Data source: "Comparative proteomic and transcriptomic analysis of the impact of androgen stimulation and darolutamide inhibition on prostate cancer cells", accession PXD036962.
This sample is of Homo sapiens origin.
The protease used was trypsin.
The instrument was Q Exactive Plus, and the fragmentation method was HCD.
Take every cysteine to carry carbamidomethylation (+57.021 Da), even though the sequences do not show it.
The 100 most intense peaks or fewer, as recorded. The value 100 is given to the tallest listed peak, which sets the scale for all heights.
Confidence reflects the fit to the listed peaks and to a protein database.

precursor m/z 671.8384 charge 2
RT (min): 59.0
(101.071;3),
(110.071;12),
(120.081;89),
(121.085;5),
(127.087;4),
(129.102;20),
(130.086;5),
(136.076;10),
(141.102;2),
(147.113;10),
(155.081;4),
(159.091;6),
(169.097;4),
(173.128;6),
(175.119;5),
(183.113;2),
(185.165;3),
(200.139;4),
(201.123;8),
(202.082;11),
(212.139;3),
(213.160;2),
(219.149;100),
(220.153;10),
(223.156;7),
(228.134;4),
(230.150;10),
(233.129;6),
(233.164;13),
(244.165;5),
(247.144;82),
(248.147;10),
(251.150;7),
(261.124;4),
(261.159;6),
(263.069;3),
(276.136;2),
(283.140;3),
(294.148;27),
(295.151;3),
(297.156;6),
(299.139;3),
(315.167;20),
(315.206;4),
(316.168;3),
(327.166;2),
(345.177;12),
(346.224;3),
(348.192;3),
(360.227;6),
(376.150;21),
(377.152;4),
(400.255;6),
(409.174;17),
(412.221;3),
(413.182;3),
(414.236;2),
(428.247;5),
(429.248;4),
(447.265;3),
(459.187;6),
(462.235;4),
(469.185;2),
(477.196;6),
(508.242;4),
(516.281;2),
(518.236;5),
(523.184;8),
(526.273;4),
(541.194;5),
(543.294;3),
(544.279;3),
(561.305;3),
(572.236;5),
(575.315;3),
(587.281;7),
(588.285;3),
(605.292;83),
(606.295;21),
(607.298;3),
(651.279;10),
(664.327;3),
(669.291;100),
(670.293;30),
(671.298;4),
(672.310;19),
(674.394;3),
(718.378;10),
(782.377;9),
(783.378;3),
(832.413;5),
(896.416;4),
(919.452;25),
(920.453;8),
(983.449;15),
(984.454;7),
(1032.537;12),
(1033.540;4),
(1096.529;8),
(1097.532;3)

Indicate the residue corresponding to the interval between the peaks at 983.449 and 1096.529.
The residue mass of leucine or isoleucine (L/I) is 113.084, which matches the gap of 113.080.

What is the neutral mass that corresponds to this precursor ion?
(m/z − 1.00728) × 2 = 1341.662 Da.

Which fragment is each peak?
y1 147.113
y2 294.148
y3 409.174
y4 572.236
y5 669.291
y6 782.377
y7 896.416
y8 983.449
y9 1096.529
b2 247.144
b3 360.227
b4 447.265
b5 561.305
b6 674.394
y1-H2O 129.102
y1-NH3 130.086
y2-CH4SO 230.150
y2-H2O 276.136
y3-CH4SO 345.177
y4-CH4SO 508.242
y5-CH4SO 605.292
y5-H2O 651.279
y6-CH4SO 718.378
y8-CH4SO 919.452
y9-CH4SO 1032.537
b5-H2O 543.294
b5-NH3 544.279
a2 219.149
int IS-CO 173.128
int IS-H2O 183.113
int NI-CO 200.139
int IS 201.123
int SN 202.082
int NI 228.134
int PY-CO 233.129
int FI-CO 233.164
int PY 261.124
int FI 261.159
int DM(ox) 263.069
int ISN-H2O 297.156
int ISN 315.167
int FIS 348.192
int PYD 376.150
int SNIP 412.221
int ISNI 428.247
int FISN 462.235
int PYDM(ox) 523.184
F immonium 120.081
Y immonium 136.076
F immonium isotope 121.085
a2 isotope 220.153
b2 isotope 248.147
y2 isotope 295.151
int ISN isotope 316.168
int PYD isotope 377.152
y5-CH4SO isotope 606.295
y5-CH4SO 2nd isotope 607.298
y5 isotope 670.293
y5 2nd isotope 671.298
y6 isotope 783.378
y8-CH4SO isotope 920.453
y8 isotope 984.454
y9-CH4SO isotope 1033.540
y9 isotope 1097.532

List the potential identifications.
VFISNIPYDM(ox)K
Probability: 0.99
Also possible: none close

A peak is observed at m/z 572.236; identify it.
Peak at m/z 572.236, assigned y4: the last 4 residues (YDMK), charge 1+.